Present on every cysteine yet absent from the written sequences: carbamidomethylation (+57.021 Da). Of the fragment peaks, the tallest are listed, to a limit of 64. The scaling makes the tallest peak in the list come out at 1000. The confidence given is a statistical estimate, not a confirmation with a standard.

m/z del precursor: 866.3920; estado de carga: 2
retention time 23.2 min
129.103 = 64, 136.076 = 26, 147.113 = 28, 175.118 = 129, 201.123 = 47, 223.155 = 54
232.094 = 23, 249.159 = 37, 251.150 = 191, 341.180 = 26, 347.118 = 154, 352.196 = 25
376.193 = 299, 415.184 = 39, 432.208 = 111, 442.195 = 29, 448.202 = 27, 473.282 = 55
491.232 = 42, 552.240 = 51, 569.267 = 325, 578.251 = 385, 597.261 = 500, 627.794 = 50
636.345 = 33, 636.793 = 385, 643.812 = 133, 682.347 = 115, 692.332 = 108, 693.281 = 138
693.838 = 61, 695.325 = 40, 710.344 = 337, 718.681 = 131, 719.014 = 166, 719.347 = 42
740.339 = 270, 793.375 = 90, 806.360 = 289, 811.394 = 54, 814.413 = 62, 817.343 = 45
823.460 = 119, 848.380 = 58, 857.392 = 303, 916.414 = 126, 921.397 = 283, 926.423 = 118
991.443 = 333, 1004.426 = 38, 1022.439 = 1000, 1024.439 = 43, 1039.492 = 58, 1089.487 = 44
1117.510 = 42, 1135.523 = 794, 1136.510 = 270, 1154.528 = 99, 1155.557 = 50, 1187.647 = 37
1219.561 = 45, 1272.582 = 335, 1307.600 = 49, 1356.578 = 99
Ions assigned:
- y1, 175.118
- y3, 376.193
- y5, 578.251
- y6, 693.281
- y7, 806.360
- y8, 921.397
- y9, 1022.439
- y10, 1135.523
- y11, 1272.582
- y11^2, 636.793
- b3, 232.094
- b4, 347.118
- b6, 597.261
- b7, 710.344
- b8, 811.394
- b9, 926.423
- b10, 1039.492
- b11, 1154.528
- b13, 1356.578
- y9-H2O, 1004.426
- y10-H2O, 1117.510
- y11-H2O^2, 627.794
- b5-H2O, 442.195
- b7-H2O, 692.332
- b8-H2O, 793.375
- b11-H2O, 1136.510
- a6, 569.267
- a7, 682.347
- precursor-H2O^2, 857.392
- internal LH-CO, 223.155
- internal LH, 251.150
- internal HLT, 352.196
Assignment: SGSDLHLTDIDSDSNR
Confidence: 0.99
Modified residues: none
Calculated monoisotopic mass: 1730.7707 Da
Precursor error: -0.7 ppm
Share of listed intensity explained: 74%
Species: Homo sapiens
Order not shown by the fragments: S1-S3, S12-D13, S14-N15

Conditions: This one is from Homo sapiens. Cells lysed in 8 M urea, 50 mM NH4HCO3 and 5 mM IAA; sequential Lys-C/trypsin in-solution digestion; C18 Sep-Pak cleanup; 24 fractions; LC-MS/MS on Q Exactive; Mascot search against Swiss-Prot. Sample details: run type: fraction series; strain: Hep3B; material: cells; health: hepatocellular carcinoma; method: Q Exactive, data-dependent LC-MS/MS; fraction: fraction 17. Which fragmentation method? HCD.